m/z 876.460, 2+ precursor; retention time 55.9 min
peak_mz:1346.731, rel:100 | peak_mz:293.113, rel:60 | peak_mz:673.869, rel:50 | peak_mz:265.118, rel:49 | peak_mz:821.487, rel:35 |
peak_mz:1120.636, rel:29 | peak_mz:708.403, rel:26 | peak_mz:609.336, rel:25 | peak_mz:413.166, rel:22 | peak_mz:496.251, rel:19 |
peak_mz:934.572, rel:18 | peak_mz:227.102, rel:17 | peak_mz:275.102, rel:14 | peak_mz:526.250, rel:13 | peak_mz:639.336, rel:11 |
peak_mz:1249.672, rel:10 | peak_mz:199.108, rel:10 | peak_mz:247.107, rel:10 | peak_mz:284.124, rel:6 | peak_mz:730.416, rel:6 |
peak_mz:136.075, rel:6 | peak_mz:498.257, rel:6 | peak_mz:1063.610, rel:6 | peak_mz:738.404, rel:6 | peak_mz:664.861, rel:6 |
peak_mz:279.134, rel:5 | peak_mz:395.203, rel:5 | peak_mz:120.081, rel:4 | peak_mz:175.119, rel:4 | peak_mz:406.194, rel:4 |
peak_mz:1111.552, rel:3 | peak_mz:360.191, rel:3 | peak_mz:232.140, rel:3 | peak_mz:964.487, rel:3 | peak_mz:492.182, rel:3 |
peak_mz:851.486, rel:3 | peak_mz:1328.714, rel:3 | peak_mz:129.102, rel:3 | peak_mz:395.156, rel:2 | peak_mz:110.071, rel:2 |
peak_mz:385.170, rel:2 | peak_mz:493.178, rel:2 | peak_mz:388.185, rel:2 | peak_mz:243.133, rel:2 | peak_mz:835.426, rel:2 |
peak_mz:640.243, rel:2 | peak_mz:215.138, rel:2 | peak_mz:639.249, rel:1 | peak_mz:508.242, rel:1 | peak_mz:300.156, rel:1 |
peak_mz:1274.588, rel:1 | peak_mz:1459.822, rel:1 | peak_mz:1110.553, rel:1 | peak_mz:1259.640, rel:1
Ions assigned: 175.119 y1, 232.140 y2, 395.203 y3, 496.251 y4, 609.336 y5, 708.403 y6, 821.487 y7, 934.572 y8, 1063.610 y9, 1120.636 y10, 1249.672 y11, 1346.731 y12, 673.869 y12++, 1459.822 y13, 730.416 y13++, 293.113 b2, 406.194 b3, 1328.714 y12-H2O, 664.861 y12-H2O++, 275.102 b2-H2O, 388.185 b3-H2O, 265.118 a2, 199.108 internal PE-CO, 215.138 internal IT, 227.102 internal PE, 243.133 internal EI, 284.124 internal PEG, 300.156 internal GEI, 413.166 internal PEGE, 526.250 internal PEGEI, 639.336 internal PEGEIL, 136.075 imm. Y
Peptide: EYIPEGEILVITYGR
Match probability: 0.99
Modified residues: none | Formula: C81H126N18O25 | Matched intensity: 89% | From protein: Serine-threonine kinase receptor-associated protein (STRAP, Q9Y3F4) | Residues: 190-204 | Protein's organism: Homo sapiens | Precursor neutral mass: 1750.905 Da

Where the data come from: Sample organism: Homo sapiens. Fragmentation was carried out by HCD.